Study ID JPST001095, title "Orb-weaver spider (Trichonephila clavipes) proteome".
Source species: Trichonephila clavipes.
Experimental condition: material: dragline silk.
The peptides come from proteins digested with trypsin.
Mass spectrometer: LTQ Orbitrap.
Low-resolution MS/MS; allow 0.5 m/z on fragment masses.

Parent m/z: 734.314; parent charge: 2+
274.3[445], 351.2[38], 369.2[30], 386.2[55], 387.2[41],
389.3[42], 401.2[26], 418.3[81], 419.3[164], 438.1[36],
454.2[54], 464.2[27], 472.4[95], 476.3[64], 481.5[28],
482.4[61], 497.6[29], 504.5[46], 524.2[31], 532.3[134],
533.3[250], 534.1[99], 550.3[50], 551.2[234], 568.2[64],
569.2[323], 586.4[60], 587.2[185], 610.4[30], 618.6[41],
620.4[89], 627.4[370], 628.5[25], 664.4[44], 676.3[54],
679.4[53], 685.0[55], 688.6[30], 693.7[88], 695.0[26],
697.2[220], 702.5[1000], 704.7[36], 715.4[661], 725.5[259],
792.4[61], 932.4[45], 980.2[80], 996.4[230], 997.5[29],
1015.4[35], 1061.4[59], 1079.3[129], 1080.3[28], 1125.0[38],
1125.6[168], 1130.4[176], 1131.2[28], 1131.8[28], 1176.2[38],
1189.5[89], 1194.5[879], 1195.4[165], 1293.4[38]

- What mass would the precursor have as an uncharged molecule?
  Neutral mass: 1466.613 Da; formula: (m/z − 1.00728) × 2.

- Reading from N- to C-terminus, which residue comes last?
  Arginine (R).

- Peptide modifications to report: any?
  Yes, specifically oxidation on M6 and carbamidomethylation on C8.

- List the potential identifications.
  #1 VDKEGM[Oxidation]QC[Carbamidomethyl]DDVR (99%)

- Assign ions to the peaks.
  y2 at 274.3, y3 at 389.3, b4-18 at 454.2, b4 at 472.4, y4 at 504.5, y10(2+) at 627.4, y5 at 664.4, b6 at 676.3, y11(2+) at 685.0, prec-18(2+) at 725.5, y6 at 792.4, y8 at 996.4, y8 isotope at 997.5, b9-18 at 1061.4, b9 at 1079.3, b9 isotope at 1080.3, y9 at 1125.6, b10 at 1194.5, b10 isotope at 1195.4, b11 at 1293.4

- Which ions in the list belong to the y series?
  y2, y3, y4, y5, y6, y8, y9, y10 and y11.

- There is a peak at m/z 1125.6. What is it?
  mz=1125.6; ion=y9; description=the last 9 residues (EGMQCDDVR), charge 1+